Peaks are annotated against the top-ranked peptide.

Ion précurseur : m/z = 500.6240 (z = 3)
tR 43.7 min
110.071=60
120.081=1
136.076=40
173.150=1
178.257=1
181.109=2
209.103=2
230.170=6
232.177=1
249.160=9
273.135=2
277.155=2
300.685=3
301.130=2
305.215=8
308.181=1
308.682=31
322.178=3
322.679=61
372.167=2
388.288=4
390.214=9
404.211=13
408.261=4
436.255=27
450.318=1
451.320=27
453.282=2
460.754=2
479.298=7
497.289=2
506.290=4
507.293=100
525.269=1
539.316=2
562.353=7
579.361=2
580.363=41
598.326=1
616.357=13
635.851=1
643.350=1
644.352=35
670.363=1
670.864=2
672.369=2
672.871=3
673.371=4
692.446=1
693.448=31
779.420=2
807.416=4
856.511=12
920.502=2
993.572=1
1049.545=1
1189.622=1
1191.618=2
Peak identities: 451.320 = y1 +K[TMTpro], 580.363 = y2 +E, 693.448 = y3 +L, 856.511 = y4 +Y, 993.572 = y5 +H, 497.289 = y5(2+), 436.255 = b1 +[TMTpro]-M, 507.293 = b2 +A, 644.352 = b3 +H, 322.679 = b3(2+), 807.416 = b4 +Y, 404.211 = b4(2+), 920.502 = b5 +L, 460.754 = b5(2+), 1049.545 = b6 +E, 525.269 = b6(2+), 562.353 = y2-H2O, 408.261 = a1, 479.298 = a2, 616.357 = a3, 779.420 = a4, 181.109 = int(AH-CO), 209.103 = int(AH), 249.160 = int(YL-CO), 273.135 = int(HY-CO), 277.155 = int(YL), 301.130 = int(HY), 372.167 = int(AHY), 110.071 = Imm-H, 136.076 = Imm-Y, 305.215 = whole tag
Proposed peptide: [TMTpro]-MAHYLEK[TMTpro]
ID confidence: 99%
Close rivals: none found
Theoretical neutral mass: 1498.8463 Da
Explained intensity: 85%
Cleavages seen: 6 of 6
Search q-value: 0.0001
Species: Mus musculus
Order not shown by the fragments: none

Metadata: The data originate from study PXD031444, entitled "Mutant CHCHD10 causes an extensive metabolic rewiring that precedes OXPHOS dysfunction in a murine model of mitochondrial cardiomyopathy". The origin of the sample is Mus musculus. The sample: material: heart. Proteolysis was carried out with trypsin. Tandem mass spectra were obtained on Orbitrap Fusion Lumos by means of HCD fragmentation.